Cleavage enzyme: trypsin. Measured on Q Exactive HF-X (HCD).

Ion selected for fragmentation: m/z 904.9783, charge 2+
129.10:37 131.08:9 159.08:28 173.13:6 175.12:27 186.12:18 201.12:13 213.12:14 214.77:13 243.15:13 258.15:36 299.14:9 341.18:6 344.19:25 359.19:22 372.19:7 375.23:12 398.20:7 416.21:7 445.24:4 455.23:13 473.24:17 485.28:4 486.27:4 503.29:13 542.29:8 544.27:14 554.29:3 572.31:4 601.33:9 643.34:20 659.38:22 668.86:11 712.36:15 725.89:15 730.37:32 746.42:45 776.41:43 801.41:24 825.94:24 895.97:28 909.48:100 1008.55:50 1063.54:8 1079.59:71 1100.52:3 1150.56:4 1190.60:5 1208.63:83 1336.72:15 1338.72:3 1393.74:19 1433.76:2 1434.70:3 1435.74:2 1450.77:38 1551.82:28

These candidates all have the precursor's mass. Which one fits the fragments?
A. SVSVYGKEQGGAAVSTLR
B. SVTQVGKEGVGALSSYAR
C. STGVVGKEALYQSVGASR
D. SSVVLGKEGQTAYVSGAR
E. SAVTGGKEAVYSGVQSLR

Option E, SAVTGGKEAVYSGVQSLR. Compare the matched b and y ions: 1 for A, 4 for B, 1 for C, 1 for D and 26 for E.

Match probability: 99%
Fragment matches: y8 = 909.48 | y11 = 1208.63 | y10 = 1079.59 | y9 = 1008.55 | y7 = 746.42 | y15^2 = 776.41 | y14 = 1450.77 | b3 = 258.15 | b8 = 730.37 | b2 = 159.08 | y15 = 1551.82 | precursor-18^2 = 895.97 | y1 = 175.12 | internal TGGK = 344.19 | b9 = 801.41 | y16^2 = 825.94 | b4 = 359.19 | y6 = 659.38 | y13 = 1393.74 | internal GK = 186.12 | b6 = 473.24 | b8-18 = 712.36 | y14^2 = 725.89 | y12 = 1336.72 | internal GGK = 243.15 | y4 = 503.29 | b6-18 = 455.23 | internal VT = 201.12 | y3 = 375.23 | y12^2 = 668.86 | b7 = 601.33 | a2 = 131.08 | b11 = 1063.54 | b5 = 416.21 | b5-18 = 398.20 | internal GGKE = 372.19 | b4-18 = 341.18 | internal VT-28 = 173.13 | a6 = 445.24